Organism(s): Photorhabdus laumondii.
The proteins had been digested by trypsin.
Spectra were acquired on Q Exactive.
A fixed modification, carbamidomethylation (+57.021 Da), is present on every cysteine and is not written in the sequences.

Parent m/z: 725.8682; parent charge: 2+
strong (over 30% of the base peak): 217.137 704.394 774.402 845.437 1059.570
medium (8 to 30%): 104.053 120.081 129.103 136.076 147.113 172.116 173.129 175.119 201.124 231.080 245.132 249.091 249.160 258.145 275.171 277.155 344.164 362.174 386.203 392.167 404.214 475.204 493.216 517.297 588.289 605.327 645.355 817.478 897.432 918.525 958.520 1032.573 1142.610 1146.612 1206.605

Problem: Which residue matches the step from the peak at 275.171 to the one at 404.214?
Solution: Gap of 129.043 observed, consistent with residue mass 129.043 for glutamate (E).

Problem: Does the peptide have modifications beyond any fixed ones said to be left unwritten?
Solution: Yes. Mods: oxidation on M3.

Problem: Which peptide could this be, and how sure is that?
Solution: MLM[Oxidation]TIAEQLEQK
Est. probability: 0.99

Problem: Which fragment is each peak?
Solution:
M immonium 104.053
y1-H2O 129.103
y1 147.113
a2 217.137
int(M[Oxidation]T-H2O) 231.080
b2 245.132
int(M[Oxidation]T) 249.091
y2-NH3 258.145
y2 275.171
int(LM[Oxidation]T-H2O) 344.164
int(LM[Oxidation]T) 362.174
y3-H2O 386.203
b3 392.167
y3 404.214
b4-H2O 475.204
b4 493.216
y4 517.297
b5-H2O 588.289
y5 645.355
y6 774.402
y7 845.437
y8 958.520
y9 1059.570
y10-CH4SO 1142.610
y10 1206.605

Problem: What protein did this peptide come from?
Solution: Rpn family recombination-promoting nuclease/putative transposase (GPY51_05565, A0A6L9JGC1), residues 242 to 253 (other genes whose proteins hold it: 6).

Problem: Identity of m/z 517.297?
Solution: m/z 517.297: y4, the last 4 residues (LEQK), charge 1+.

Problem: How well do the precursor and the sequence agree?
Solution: The error is +0.8 ppm relative to the theoretical m/z of 725.8676.